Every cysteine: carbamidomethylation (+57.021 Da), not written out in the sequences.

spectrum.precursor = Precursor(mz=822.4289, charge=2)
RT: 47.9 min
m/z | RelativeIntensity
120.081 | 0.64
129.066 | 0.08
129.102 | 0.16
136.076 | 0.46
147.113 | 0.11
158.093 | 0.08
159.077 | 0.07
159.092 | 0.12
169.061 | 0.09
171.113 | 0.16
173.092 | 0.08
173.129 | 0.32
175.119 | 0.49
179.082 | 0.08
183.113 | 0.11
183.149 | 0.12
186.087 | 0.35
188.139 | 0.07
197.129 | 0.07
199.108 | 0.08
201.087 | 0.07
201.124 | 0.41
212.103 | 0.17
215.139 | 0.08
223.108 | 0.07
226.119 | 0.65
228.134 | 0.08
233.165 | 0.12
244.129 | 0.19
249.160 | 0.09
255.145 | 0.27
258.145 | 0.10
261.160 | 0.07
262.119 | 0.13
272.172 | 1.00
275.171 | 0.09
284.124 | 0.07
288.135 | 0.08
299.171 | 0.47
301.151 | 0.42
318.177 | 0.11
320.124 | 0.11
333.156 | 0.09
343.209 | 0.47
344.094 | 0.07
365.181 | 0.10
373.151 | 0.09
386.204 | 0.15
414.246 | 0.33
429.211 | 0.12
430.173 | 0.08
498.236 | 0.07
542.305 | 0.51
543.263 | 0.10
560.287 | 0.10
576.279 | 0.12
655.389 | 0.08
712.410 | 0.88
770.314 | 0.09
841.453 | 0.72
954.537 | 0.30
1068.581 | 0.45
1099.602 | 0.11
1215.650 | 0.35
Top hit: (+43.01)-SLGQFNLEGIQAAPR
Certainty: 0.90
Next best: n/a
PTMs: carbamylation on the N-terminus; Chemical formula: C71H114N22O23; Monoisotopic mass: 1642.8427 Da; Bond coverage: 13 of 14; Protein: Chaperone protein DnaK (dnaK, A0AAW4BBY5); Neutral mass: 1642.843 Da; Order taken from the database: S1-L2
Ion assignments: 175.12 (y(1)+ +R) | 272.17 (y(2)+ +P) | 343.21 (y(3)+ +A) | 414.25 (y(4)+ +A) | 542.31 (y(5)+ +Q) | 655.39 (y(6)+ +I) | 712.41 (y(7)+ +G) | 841.45 (y(8)+ +E) | 954.54 (y(9)+ +L) | 1068.58 (y(10)+ +N) | 1215.65 (y(11)+ +F) | 244.13 (b(2)+ +(+43.01)-SL) | 301.15 (b(3)+ +G) | 429.21 (b(4)+ +Q) | 576.28 (b(5)+ +F) | 158.09 (y(1)-NH3+) | 255.15 (y(2)-NH3+) | 226.12 (b(2)-H2O+) | 171.11 (internal LG) | 186.09 (internal GQ) | 228.13 (internal NL) | 262.12 (internal FN) | 299.17 (internal LGQ) | 333.16 (internal GQF) | 120.08 (immonium F)

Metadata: The sample was obtained from Vibrio anguillarum. enzyme=trypsin. Note that the data were acquired on Q Exactive with HCD fragmentation.